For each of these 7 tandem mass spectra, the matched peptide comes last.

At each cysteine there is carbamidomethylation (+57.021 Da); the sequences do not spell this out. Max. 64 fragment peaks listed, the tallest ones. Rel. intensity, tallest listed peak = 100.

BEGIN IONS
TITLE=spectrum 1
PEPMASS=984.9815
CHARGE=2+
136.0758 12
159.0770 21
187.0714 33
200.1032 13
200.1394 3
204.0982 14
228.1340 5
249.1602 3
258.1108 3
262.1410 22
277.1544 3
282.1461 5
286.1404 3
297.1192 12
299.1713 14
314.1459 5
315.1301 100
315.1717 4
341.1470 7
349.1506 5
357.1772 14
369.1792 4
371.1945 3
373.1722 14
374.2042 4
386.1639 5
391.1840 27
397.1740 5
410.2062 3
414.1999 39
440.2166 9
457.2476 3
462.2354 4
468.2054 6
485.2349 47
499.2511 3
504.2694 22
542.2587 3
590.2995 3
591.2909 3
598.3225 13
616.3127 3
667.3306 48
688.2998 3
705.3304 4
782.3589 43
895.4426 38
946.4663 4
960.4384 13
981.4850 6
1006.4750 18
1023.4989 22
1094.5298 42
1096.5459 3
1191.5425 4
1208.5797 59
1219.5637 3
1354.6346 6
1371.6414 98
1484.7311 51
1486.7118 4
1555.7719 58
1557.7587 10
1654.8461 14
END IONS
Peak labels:
ion	m/z
y2 +DK	262.1410
y3 +E	391.1840
y4 +L	504.2694
y5 +Y	667.3306
y6 +D	782.3589
y7 +L	895.4426
y8 +Q	1023.4989
y9 +A	1094.5298
y10 +N	1208.5797
y11 +Y	1371.6414
y12 +L	1484.7311
y13 +A	1555.7719
y14 +V	1654.8461
b2 +DA	187.0714
b3 +Q	315.1301
b4 +V	414.1999
b5 +A	485.2349
b6 +L	598.3225
b9 +YNA	946.4663
y3-H2O	373.1722
y8-NH3	1006.4750
y10-NH3	1191.5425
y11-NH3	1354.6346
b3-H2O	297.1192
b4-NH3	397.1740
b5-NH3	468.2054
a2	159.0770
int(AQ)	200.1032
int(QV-CO)	200.1394
int(QV)	228.1340
int(LY-CO)	249.1602
int(LY)	277.1544
int(AQV)	299.1713
int(NAQ)	314.1459
int(YNA)	349.1506
int(QLD)	357.1772
int(ALYN)	462.2354
imm. Y	136.0758
Sequences that fit:
#1 DAQVALYNAQLDYLEDK, probability 99%
Mods: none
Share of listed intensity explained: 88%
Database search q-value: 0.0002
Neutral mass: 1967.948 Da
Stretches of unproven order: D1-A2, D16-K17

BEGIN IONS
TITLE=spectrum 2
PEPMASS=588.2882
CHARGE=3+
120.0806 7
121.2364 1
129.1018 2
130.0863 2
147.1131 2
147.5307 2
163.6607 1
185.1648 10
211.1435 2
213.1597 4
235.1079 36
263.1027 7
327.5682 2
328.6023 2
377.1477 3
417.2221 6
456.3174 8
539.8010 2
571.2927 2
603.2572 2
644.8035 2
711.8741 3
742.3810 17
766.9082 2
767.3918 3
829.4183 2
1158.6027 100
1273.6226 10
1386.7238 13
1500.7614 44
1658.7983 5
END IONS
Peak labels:
ion	m/z
y3 +NQR	417.2221
y6 +PID	742.3810
y9 +PYR	1158.6027
y10 +D	1273.6226
y11 +L	1386.7238
y12 +N	1500.7614
b2 +DF	263.1027
b3 +N	377.1477
y9-NH3²⁺	571.2927
a2	235.1079
int(PI)	211.1435
imm. F	120.0806
Sequences that fit:
#1 DFNLDPYRPIDNQR, probability 90%
Mods: none
Share of listed intensity explained: 81%
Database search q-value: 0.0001
Neutral mass: 1761.843 Da
Stretches of unproven order: D1-F2, P6-R8, P9-D11, N12-R14

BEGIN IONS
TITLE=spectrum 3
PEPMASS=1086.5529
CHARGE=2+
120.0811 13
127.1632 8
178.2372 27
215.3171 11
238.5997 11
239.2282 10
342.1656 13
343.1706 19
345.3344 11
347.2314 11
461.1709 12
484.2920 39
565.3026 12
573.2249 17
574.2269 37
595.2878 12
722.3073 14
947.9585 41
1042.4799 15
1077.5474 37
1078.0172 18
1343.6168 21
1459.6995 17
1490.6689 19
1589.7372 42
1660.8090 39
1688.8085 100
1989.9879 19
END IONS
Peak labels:
ion	m/z
y3 +SLK	347.2314
y4 +H	484.2920
b9	1042.4799
b12 +SVD	1343.6168
b13 +F	1490.6689
b14 +V	1589.7372
b15 +V	1688.8085
b17-H2O²⁺	947.9585
a15	1660.8090
precursor-H2O²⁺	1077.5474
precursor-NH3²⁺	1078.0172
imm. F	120.0811
Sequences that fit:
#1 DLEDALRNDSVDFVVHSLK, probability 90%
Mods: none
Share of listed intensity explained: 61%
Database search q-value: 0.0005
Neutral mass: 2171.091 Da
Stretches of unproven order: D1-D9, S10-D12, S17-K19

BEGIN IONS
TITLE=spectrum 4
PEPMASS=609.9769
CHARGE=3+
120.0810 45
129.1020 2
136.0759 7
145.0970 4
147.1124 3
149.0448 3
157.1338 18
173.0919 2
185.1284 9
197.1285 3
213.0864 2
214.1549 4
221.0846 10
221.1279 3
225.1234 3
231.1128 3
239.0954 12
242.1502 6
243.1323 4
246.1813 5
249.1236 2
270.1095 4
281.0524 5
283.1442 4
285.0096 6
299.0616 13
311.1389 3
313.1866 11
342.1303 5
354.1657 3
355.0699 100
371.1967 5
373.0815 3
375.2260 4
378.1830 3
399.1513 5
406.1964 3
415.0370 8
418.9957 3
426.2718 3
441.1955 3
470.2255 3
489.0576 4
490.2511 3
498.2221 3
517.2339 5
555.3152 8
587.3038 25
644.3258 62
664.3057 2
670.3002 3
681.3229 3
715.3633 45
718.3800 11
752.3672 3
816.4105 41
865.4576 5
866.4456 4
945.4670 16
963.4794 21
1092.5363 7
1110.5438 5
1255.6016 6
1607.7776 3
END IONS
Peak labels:
ion	m/z
y1 +K	147.1124
y2 +V	246.1813
y3 +E	375.2260
y4 +D	490.2511
y5 +P	587.3038
y6 +G	644.3258
y7 +A	715.3633
y8 +T	816.4105
y9 +F	963.4794
y10 +F	1110.5438
b2 +AL	185.1284
b3 +Q	313.1866
b4 +L	426.2718
b5 +E	555.3152
b6 +Y	718.3800
y1-H2O	129.1020
y9-H2O	945.4670
y10-H2O	1092.5363
y11-H2O	1255.6016
a2	157.1338
int(TA-CO)	145.0970
int(TA)	173.0919
int(PD)	213.0864
int(LQ-CO)	214.1549
int(FT-CO)	221.1279
int(LE-H2O)	225.1234
int(FT-H2O)	231.1128
int(LQ)	242.1502
int(LE)	243.1323
int(FT)	249.1236
int(GPD)	270.1095
int(YF-CO)	283.1442
int(YF)	311.1389
int(PDE)	342.1303
int(GPDE)	399.1513
int(LEY)	406.1964
int(PDEV)	441.1955
imm. F	120.0810
imm. Y	136.0759
Sequences that fit:
#1 ALQLEYFFTAGPDEVK, probability 99%
Mods: none
Share of listed intensity explained: 66%
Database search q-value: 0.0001
Neutral mass: 1826.909 Da
Stretches of unproven order: A1-L2

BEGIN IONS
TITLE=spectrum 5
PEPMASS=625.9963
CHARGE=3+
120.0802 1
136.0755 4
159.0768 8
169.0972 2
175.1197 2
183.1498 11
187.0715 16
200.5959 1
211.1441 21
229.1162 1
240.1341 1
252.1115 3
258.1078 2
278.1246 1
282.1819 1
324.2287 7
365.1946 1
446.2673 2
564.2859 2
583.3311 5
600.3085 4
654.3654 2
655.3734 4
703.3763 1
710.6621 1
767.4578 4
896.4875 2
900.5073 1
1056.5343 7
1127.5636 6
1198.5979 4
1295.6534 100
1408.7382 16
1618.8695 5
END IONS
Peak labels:
ion	m/z
y1 +R	175.1197
y4 +ATV	446.2673
y5 +H	583.3311
y6 +A	654.3654
y7 +L	767.4578
y8 +E	896.4875
y9 +C	1056.5343
y10 +A	1127.5636
y10²⁺	564.2859
y11 +A	1198.5979
y12 +P	1295.6534
y13 +L	1408.7382
y15 +PL	1618.8695
b2 +DA	187.0715
b3 +A	258.1078
a2	159.0768
int(AP)	169.0972
int(PL-CO)	183.1498
int(PL)	211.1441
int(AAP)	240.1341
int(APL)	282.1819
int(PLL)	324.2287
Sequences that fit:
#1 DAAPLLPAACELAHATVR, probability 99%
Mods: only the fixed ones
Share of listed intensity explained: 90%
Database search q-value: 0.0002
Neutral mass: 1874.967 Da
Stretches of unproven order: D1-A2, P4-L5, A15-V17

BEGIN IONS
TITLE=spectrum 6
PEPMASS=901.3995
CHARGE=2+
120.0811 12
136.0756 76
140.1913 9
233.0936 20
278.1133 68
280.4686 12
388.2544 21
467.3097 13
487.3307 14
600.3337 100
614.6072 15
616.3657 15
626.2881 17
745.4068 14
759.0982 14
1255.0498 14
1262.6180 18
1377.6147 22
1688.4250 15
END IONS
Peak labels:
ion	m/z
y4	388.2544
y6 +EV	616.3657
y7 +E	745.4068
y12	1377.6147
b2 +YN	278.1133
imm. F	120.0811
imm. Y	136.0756
Sequences that fit:
#1 YNFDDDTWEEVAGLK, probability 90%
Mods: none
Share of listed intensity explained: 47%
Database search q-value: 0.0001
Neutral mass: 1800.784 Da
Stretches of unproven order: Y1-N2, D4-W8, E10-V11, A12-K15

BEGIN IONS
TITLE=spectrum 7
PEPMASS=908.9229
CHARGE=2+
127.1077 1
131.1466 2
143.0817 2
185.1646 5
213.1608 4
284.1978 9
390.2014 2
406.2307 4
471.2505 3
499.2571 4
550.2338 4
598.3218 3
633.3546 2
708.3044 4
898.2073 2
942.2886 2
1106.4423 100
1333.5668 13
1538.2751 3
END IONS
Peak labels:
ion	m/z
y4	390.2014
y5 +C	550.2338
y7 +SA	708.3044
y11	1106.4423
y14 +GGL	1333.5668
b2 +LV	213.1608
b3 +A	284.1978
b7	598.3218
a2	185.1646
int(AA)	143.0817
Sequences that fit:
#1 LVAAEGGLPGEDSACGGEK, probability 90%
Mods: only the fixed ones
Share of listed intensity explained: 87%
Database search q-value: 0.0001
Neutral mass: 1815.831 Da
Stretches of unproven order: L1-V2, A4-E5, P9-D12, S13-A14, G16-K19

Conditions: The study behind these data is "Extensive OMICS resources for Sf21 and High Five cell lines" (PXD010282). Organisms in this study: Spodoptera frugiperda and Trichoplusia ni. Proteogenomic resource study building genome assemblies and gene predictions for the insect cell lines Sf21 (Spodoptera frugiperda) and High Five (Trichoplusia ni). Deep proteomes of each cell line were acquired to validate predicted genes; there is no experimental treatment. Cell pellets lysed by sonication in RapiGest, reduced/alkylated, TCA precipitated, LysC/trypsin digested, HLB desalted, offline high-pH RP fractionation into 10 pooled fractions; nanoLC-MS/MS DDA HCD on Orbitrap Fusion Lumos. Digested with trypsin. Charge deconvolution was applied to those fragments whose charge was readable.